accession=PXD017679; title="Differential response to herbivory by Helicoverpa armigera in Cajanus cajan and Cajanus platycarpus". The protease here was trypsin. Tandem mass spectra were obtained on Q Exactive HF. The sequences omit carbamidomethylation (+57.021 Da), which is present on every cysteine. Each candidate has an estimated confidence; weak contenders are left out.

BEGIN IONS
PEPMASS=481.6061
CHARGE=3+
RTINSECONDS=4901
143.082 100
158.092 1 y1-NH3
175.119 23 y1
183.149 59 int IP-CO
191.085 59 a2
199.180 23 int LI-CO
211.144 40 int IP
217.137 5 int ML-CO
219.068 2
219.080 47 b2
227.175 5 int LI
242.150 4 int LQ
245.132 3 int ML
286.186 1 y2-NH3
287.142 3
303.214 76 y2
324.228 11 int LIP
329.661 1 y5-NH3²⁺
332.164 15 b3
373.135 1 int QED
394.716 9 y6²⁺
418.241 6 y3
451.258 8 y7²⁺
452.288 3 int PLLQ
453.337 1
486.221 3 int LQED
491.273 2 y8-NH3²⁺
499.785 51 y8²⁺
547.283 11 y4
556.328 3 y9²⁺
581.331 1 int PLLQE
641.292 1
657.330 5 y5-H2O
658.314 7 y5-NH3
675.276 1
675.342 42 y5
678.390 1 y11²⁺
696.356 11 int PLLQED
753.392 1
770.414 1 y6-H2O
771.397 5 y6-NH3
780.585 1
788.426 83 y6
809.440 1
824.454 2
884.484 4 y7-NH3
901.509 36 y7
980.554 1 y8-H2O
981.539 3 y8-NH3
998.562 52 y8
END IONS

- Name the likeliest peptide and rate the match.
  1. SMLIPLLQEDKR 99%

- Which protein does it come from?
  Glyoxysomal fatty acid beta-oxidation multifunctional protein MFP-a (KK1_004404, A0A151STI5), residues 559 to 570; the same sequence is also encoded elsewhere (other genes: 1).

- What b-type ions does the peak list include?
  b2 and b3.

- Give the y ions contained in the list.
  y1, y2, y3, y4, y5, y6, y7, y8, y9 and y11.